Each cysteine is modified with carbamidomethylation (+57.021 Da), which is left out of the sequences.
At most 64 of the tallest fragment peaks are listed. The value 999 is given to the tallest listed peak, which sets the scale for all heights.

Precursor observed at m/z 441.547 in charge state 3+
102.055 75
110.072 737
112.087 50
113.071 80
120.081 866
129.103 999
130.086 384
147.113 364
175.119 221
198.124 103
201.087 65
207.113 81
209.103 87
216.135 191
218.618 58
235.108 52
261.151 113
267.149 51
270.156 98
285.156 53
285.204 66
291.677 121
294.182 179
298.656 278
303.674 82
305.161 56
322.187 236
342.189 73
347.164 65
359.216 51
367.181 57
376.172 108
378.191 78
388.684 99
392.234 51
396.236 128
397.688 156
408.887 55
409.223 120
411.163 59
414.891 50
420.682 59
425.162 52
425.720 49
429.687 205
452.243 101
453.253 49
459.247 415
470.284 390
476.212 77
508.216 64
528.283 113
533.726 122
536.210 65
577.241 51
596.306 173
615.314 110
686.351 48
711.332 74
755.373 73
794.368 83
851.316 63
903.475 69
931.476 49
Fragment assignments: y1 +K at 147.113, y2 +F at 294.182, y4 +SF at 528.283, y5 +S at 615.314, y6 +A at 686.351, b3 +GQR at 342.189, b4 +K at 470.284, y1-H2O at 129.103, y1-NH3 at 130.086, y7-H3PO4 at 755.373, y7-H3PO4^2+ at 378.191, b4-NH3 at 453.253, b5-H3PO4^2+ at 270.156, b9-H3PO4 at 931.476, p-H3PO4^3+ at 408.887, imm. R-NH3 at 112.087, imm. F at 120.081
Likeliest peptide: GQRKS(+79.97)ASSFFK
Estimated probability: 95%
Could also be: n/a
Modified residues: phosphorylation on S5
Molecular formula: C55H88N17O19P
Matched intensity: 42%
From protein: 40S small subunit processome assembly factor 1 (FSAF1, Q8NDD1)
Residues: 82-92
Taxon: Homo sapiens
Precursor neutral mass: 1321.619 Da

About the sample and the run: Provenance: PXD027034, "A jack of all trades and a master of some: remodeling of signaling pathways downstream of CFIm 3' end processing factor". Material from Homo sapiens was analysed. Sample details: material: cultured cells (cell line). Measurements were performed with Q Exactive HF as the instrument.